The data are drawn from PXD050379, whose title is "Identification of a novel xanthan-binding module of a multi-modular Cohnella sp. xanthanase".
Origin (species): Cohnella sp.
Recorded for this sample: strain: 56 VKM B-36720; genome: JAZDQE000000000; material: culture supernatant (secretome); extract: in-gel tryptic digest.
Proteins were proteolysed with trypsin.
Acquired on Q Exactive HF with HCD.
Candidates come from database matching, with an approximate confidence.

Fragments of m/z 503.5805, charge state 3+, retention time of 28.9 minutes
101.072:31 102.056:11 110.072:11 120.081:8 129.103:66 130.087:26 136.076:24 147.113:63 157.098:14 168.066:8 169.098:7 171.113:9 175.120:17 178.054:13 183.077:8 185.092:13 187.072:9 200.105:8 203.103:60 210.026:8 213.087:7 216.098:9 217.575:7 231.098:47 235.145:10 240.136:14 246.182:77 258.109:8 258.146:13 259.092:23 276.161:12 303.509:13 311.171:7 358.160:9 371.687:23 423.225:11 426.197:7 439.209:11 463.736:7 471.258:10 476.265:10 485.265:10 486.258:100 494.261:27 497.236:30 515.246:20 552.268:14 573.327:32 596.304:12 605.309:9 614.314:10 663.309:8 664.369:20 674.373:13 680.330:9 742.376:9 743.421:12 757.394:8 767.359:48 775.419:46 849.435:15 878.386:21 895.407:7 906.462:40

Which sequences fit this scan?
EKDAAVQSQEFEK
Assignment confidence: 99%

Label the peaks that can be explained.
101.07 imm. Q, 102.06 a1, 120.08 imm. F, 129.10 y1-H2O, 130.09 y1-NH3, 147.11 y1, 240.14 b2-H2O, 258.11 internal DAA, 258.15 b2, 371.69 b7++, 423.23 y3, 426.20 b4-H2O, 439.21 y7-H2O++, 497.24 b5-H2O, 515.25 b5, 552.27 y4, 596.30 b6-H2O, 614.31 b6, 680.33 y5, 742.38 b7, 767.36 y6, 878.39 y7-NH3

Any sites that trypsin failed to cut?
1, on the C-terminal side of K2.

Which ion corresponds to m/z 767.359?
The ion y6 gives the peak at m/z 767.359; it corresponds to the last 6 residues (SQEFEK), charge 1+.

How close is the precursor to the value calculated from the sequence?
The deviation from the calculated m/z of 503.5791 is +2.8 ppm.